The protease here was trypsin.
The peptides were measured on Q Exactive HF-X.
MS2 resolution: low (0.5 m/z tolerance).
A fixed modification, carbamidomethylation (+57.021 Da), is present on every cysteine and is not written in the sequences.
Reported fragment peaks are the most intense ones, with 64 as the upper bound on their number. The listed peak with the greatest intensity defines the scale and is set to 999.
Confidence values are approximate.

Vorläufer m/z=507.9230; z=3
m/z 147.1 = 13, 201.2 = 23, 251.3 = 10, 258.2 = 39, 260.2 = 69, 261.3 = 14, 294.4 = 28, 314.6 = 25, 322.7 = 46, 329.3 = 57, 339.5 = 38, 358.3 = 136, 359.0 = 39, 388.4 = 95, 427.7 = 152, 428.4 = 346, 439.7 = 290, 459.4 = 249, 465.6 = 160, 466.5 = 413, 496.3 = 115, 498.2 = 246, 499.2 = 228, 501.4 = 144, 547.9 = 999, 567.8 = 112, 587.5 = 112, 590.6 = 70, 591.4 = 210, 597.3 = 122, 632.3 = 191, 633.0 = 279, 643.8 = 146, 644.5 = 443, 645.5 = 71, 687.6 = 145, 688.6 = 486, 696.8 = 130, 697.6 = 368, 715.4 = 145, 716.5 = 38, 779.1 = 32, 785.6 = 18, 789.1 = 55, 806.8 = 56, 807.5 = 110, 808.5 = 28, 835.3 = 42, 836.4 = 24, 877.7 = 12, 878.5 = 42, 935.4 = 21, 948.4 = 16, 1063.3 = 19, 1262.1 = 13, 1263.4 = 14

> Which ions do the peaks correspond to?
260.2 y2 +IK | 388.4 y3 +Q | 459.4 y4 +A | 587.5 y5 +Q | 294.4 y5^2+ | 644.5 y6 +G | 715.4 y7 +A | 358.3 y7^2+ | 466.5 y9^2+ +SE | 547.9 y10^2+ +Y | 597.3 y11^2+ +V | 633.0 y12^2+ +A | 697.6 y13^2+ +E | 258.2 b3 +GAE | 329.3 b4 +A | 428.4 b5 +V | 591.4 b6 +Y | 807.5 b8 +SE | 878.5 b9 +A | 439.7 b9^2+ | 935.4 b10 +G | 567.8 b12^2+ +QA | 688.6 b14^2+ +QI | 645.5 y6 iso1 | 716.5 y7 iso1 | 808.5 b8 iso1

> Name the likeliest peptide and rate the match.
1. GAEAVYSEAGQAQIK | very strong, 99%

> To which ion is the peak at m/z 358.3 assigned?
That peak, m/z 358.3, is y7^2+: the last 7 residues (AGQAQIK), charge 2+.

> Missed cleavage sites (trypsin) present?
No missed sites.